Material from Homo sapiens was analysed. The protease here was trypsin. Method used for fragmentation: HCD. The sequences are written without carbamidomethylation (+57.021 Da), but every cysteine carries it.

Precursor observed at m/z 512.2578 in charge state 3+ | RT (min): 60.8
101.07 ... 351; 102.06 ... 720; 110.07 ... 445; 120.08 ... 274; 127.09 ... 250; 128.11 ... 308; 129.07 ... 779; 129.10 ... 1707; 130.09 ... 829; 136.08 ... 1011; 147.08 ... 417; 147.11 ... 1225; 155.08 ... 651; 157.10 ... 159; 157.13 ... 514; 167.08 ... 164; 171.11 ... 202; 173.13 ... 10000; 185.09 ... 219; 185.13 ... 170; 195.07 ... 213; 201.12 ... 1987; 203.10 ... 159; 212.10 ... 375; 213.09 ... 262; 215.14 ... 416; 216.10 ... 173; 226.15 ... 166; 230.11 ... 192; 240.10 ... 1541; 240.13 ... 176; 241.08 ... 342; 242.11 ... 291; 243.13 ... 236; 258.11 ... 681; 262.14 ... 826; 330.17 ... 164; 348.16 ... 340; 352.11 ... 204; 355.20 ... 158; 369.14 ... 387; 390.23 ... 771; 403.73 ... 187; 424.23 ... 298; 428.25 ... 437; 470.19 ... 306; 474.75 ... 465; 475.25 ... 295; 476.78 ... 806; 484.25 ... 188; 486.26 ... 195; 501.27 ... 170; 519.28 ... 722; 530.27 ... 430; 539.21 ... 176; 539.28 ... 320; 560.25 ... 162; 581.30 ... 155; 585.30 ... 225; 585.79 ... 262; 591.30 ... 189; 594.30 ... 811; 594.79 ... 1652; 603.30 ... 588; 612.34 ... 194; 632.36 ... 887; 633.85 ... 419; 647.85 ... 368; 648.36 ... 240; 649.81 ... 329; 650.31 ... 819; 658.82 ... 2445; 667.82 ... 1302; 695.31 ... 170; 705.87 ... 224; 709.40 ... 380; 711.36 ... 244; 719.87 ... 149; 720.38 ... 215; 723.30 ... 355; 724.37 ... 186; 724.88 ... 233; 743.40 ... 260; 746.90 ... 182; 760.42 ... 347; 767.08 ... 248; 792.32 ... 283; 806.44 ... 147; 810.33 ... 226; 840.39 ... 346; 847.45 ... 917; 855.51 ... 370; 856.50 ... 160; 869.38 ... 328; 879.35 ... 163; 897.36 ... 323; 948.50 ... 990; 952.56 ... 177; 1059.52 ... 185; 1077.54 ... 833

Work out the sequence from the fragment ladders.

The precursor appears at m/z 512.2578 with charge 3+; its neutral mass is 1533.752 Da.

Series: y; read from: C-terminus; start: water plus a proton (19.018):
y1 147.11: +128.09 = K
y2 262.14: +115.03 = D
y3 390.23: +128.09 = K
y4 519.28: +129.05 = E
y5 632.36: +113.08 = L/I
y6 760.42: +128.06 = Q
y7 847.45: +87.03 = S
y8 948.50: +101.05 = T
y9 1077.54: +129.04 = E
Last y -> MH+ (whole peptide): 457.22 = a gap, not read here

The b-ion series, read from the N-terminus, with a start of 1.007 (one proton):
b2 201.12: +200.11 = a gap that may be L/I + S, or T + V (this step gives no order)
b3 330.17: +129.05 = E

The complement of y 1077.54 lies 128.06 from b 330.17: Q

What the steps support is [200.11]EQETSQLEKDK; they leave the rest open. L is written for L/I.

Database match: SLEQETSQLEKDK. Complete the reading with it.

SL weighs 200.116, for the gap of 200.11.
Total: 1533.752 Da calculated, 1533.752 Da from the precursor.

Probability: 0.99
Peak assignments: 147.11 y_1, 262.14 y_2, 390.23 y_3, 519.28 y_4, 632.36 y_5, 760.42 y_6, 847.45 y_7, 424.23 y_7(2+), 948.50 y_8, 474.75 y_8(2+), 1077.54 y_9, 539.28 y_9(2+), 603.30 y_10(2+), 667.82 y_11(2+), 724.37 y_12(2+), 201.12 b_2, 330.17 b_3, 129.10 y_1-H2O, 130.09 y_1-NH3, 501.27 y_4-H2O, 743.40 y_6-NH3, 1059.52 y_9-H2O, 530.27 y_9-H2O(2+), 594.30 y_10-H2O(2+), 594.79 y_10-NH3(2+), 658.82 y_11-H2O(2+), 173.13 a_2, 215.14 internal-LE-CO, 216.10 internal-SQ, 230.11 internal-EQ-CO, 240.10 internal-EQ-H2O, 243.13 internal-LE, 258.11 internal-EQ, 486.26 internal-LEKD, 101.07 immonium Q, 102.06 immonium E